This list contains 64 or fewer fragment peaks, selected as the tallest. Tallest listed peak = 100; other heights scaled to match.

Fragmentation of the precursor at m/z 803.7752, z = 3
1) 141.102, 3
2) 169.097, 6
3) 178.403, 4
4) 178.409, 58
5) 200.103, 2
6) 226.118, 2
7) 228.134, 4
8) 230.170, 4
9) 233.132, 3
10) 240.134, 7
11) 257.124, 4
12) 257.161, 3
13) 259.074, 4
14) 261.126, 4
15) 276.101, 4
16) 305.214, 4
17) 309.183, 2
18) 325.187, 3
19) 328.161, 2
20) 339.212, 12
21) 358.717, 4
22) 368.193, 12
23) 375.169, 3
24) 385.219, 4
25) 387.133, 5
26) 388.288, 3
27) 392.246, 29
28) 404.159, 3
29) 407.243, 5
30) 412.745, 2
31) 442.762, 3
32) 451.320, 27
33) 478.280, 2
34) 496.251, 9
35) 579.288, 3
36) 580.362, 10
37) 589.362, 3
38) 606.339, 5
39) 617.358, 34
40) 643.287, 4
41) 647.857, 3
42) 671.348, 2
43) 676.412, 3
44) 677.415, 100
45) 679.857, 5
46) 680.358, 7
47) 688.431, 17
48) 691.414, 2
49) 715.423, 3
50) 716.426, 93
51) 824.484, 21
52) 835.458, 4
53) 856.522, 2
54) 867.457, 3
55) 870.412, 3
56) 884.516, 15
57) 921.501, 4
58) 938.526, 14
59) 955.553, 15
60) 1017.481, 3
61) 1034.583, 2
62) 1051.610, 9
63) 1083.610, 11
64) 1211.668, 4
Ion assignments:
- 451.320: y1 +K[TMTpro]
- 580.362: y2 +E
- 677.415: y3 +P
- 339.212: y3^2
- 824.484: y4 +F
- 412.745: y4^2
- 938.526: y5 +N
- 1051.610: y6 +L
- 392.246: b1 +[TMTpro]-S
- 617.358: b3 +PQ
- 716.426: b4 +V
- 884.516: b6 +PA
- 955.553: b7 +A
- 1083.610: b8 +Q
- 1211.668: b9 +Q
- 921.501: y5-NH3
- 1034.583: y6-NH3
- 589.362: a3
- 688.431: a4
- 856.522: a6
- 141.102: internal PA-CO
- 169.097: internal PA
- 200.103: internal AQ
- 226.118: internal PQ
- 228.134: internal QV
- 233.132: internal M[Oxidation]L-CO
- 240.134: internal PAA
- 257.124: internal QQ
- 261.126: internal M[Oxidation]L
- 276.101: internal QM[Oxidation]
- 325.187: internal PQV
- 328.161: internal AQQ
- 368.193: internal PAAQ
- 375.169: internal M[Oxidation]LN
- 404.159: internal QQM[Oxidation]
- 496.251: internal PAAQQ
- 643.287: internal PAAQQM[Oxidation]
- 305.214: cleaved tag
Possible sequences:
1) [TMTpro]-SPQVPAAQQM[Oxidation]LNFPEK[TMTpro], 99%
PTMs: a TMTpro tag on the N-terminus, oxidation on M10 and a TMTpro tag on K16
Formula: C95[13C]14H175N23[15N]4O31S
Error: +0.8 ppm
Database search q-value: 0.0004
Neutral mass: 2408.304 Da

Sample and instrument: The sample analysed here came from Homo sapiens. Conditions of this sample: strain: HCT116; material: cell lysate; extract: soluble fraction after 48-58 °C heat gradient; multiplexed treatments: water control, O-acetyl-ADP-ribose, ADP-ribose, nicotinamide, NAD, AMP (1 mM each). Digestion of the proteins employed trypsin. Fragmentation: HCD; instrument: Orbitrap Fusion Lumos.